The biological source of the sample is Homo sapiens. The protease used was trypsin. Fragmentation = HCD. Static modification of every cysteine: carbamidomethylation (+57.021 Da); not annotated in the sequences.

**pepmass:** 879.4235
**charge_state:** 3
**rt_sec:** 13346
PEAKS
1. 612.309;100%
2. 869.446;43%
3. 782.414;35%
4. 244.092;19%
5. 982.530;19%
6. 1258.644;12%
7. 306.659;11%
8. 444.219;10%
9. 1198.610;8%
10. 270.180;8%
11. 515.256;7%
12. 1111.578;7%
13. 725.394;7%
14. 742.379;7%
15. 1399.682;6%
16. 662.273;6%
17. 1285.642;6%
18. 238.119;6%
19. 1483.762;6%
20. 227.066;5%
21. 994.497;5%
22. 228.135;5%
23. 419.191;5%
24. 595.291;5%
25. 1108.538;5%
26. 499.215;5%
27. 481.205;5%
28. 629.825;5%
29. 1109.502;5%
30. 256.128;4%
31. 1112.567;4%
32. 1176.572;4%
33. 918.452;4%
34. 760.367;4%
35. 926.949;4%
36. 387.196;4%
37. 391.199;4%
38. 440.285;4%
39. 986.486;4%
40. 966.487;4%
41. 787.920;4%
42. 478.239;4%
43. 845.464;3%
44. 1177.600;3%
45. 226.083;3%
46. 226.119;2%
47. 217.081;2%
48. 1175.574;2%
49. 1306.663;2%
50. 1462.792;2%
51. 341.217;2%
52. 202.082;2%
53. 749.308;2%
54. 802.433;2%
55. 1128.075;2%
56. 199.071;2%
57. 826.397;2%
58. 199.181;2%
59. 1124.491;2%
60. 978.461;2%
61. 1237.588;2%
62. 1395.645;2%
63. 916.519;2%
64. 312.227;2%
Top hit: DQPSAYSK[Carbamyl]GFLNSSELSGLPAGPDR
Match confidence: very strong
Modified residues: carbamylation on K8
Chemical formula: C113H174N32O41
Precursor error: -1.0 ppm
Matched intensity: 74%
Cleavages seen: 17 of 24
Source protein: Elongation factor Ts, mitochondrial (TSFM, P43897)
Residues: 154-178
Neutral mass: 2635.249 Da
Fragment matches: [(199.071, "internal SE-18"), (202.082, "internal NS"), (217.081, "internal SE"), (226.083, "b2-18"), (226.119, "internal QP"), (227.066, "b2-17"), (228.135, "internal LN"), (238.119, "internal PSA-18"), (244.092, "b2"), (256.128, "internal PSA"), (306.659, "y6^2"), (387.196, "y3"), (419.191, "internal PSAY"), (444.219, "y4"), (481.205, "b5-18"), (499.215, "b5"), (515.256, "y5"), (595.291, "y6-17"), (612.309, "y6"), (662.273, "b6"), (725.394, "y7"), (749.308, "b7"), (782.414, "y8"), (869.446, "y9"), (982.530, "y10"), (1111.578, "y11"), (1124.491, "b10"), (1198.610, "y12"), (1237.588, "b11"), (1285.642, "y13"), (1399.682, "y14")]